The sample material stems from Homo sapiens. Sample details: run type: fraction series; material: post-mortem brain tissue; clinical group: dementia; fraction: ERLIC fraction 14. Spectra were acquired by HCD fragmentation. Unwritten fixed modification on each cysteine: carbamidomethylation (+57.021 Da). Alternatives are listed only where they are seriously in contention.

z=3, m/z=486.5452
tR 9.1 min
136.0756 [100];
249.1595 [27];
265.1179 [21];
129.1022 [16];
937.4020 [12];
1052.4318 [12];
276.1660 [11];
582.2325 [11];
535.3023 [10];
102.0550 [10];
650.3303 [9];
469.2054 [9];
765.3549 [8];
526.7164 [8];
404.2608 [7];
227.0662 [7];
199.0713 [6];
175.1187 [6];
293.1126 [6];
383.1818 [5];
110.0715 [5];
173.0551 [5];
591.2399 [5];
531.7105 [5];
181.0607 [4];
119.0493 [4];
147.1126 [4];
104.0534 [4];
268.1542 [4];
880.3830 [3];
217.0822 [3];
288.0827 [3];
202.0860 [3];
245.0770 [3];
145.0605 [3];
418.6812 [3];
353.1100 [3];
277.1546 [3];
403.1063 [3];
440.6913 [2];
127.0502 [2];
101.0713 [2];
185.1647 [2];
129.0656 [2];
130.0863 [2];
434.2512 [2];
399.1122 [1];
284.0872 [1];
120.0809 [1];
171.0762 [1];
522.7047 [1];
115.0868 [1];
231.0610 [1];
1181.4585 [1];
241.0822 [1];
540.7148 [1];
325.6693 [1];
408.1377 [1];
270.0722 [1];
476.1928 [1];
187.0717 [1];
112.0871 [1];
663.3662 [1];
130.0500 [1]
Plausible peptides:
#1 IYEDGDDDMKRT (99%)
Modified residues: none
Molecular formula: C59H92N16O25S
Error: -0.2 ppm
From protein: Calcyclin-binding protein (CACYBP, Q9HB71)
Protein's organism: Homo sapiens
Fragment matches: y2 +RT (276.1660); y3 +K (404.2608); y4 +M (535.3023); y4²⁺ (268.1542); y5 +D (650.3303); y5²⁺ (325.6693); y6 +D (765.3549); y6²⁺ (383.1818); y7 +D (880.3830); y7²⁺ (440.6913); y8 +G (937.4020); y8²⁺ (469.2054); y9 +D (1052.4318); y9²⁺ (526.7164); y10²⁺ +E (591.2399); b2 +IY (277.1546); y1-H2O (102.0550); y10-H2O²⁺ (582.2325); a2 (249.1595); internal DG-CO (145.0605); internal DG (173.0551); internal ED-CO (217.0822); internal ED-H2O (227.0662); internal DD (231.0610); internal ED (245.0770); internal YE-CO (265.1179); internal DGD (288.0827); internal YE (293.1126); internal DGDD (403.1063); internal YED (408.1377); M immonium (104.0534); R-NH3 immonium (112.0871); Y immonium (136.0756)